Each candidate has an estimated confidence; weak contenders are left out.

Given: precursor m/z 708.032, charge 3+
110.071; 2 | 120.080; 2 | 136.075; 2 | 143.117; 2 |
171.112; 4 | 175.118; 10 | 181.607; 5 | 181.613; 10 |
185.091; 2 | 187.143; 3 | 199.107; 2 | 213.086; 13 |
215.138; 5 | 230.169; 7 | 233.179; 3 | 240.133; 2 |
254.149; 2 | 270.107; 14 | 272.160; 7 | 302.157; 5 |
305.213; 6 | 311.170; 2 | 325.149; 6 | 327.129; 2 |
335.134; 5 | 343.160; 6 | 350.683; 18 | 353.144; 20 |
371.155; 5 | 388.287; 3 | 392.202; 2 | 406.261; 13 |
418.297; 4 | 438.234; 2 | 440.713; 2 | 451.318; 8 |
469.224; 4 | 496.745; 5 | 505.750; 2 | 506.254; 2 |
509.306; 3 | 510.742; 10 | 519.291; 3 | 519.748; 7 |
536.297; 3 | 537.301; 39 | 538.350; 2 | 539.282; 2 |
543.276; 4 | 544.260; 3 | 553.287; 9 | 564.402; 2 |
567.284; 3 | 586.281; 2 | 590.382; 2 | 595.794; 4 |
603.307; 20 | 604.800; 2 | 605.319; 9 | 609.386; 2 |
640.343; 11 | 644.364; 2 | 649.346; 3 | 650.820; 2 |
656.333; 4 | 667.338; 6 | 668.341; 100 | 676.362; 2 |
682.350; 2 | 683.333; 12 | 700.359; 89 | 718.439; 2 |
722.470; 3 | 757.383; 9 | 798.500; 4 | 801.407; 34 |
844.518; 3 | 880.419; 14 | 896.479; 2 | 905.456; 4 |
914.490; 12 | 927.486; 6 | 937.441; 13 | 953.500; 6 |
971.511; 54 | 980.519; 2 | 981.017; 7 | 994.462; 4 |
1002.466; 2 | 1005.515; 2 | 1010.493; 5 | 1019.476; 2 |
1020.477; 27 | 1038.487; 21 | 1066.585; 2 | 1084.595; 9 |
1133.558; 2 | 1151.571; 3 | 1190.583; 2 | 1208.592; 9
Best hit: (tmtpro)-TMMPDGTLGLTPPTTER
Match probability: 99%
Close rivals: none
Mods: a TMTpro tag on the N-terminus | Calculated monoisotopic mass: 2121.0771 Da | Intensity explained: 72% | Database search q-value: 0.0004 | Organism: Homo sapiens | Neutral mass: 2121.074 Da | Peptide ends: one end was not made by the enzyme | Residues whose order the peaks leave open: P4-D5, T14-E16
Fragment annotation: 668.34 b3; 700.36 y6; 971.51 y9; 537.30 b2; 801.41 y7; 1020.48 b7-18; 1038.49 b7; 603.31 y5; 350.68 y6^2+; 880.42 b5; 270.11 internal PDG; 937.44 b6; 406.26 b1; 213.09 internal PD; 914.49 y8; 683.33 y6-17; 640.34 a3; 175.12 y1; 1208.59 b9; 1084.60 y10; 272.16 internal GTL; 953.50 y9-18; 305.21 cleaved tag; 215.14 internal TL; 371.16 internal PDGT; 302.16 y5^2+; 1010.49 a7; 171.11 internal LG; 519.29 b2-18; 1151.57 b8; 187.14 internal TL-28; 509.31 a2; 506.25 y4; 185.09 internal PD-28; 682.35 y6-18; 254.15 internal GTL-18; 586.28 y5-17; 392.20 y7-18^2+; 896.48 y8-18; 143.12 internal LG-28; 199.11 internal TP; 1066.59 y10-18; 1190.58 b9-18; 1133.56 b8-18

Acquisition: The sample is from Homo sapiens. Conditions of this sample: material: Merkel cell carcinoma cells. Proteins were cut into peptides with trypsin. Precursors were fragmented using HCD; instrument: Orbitrap Eclipse.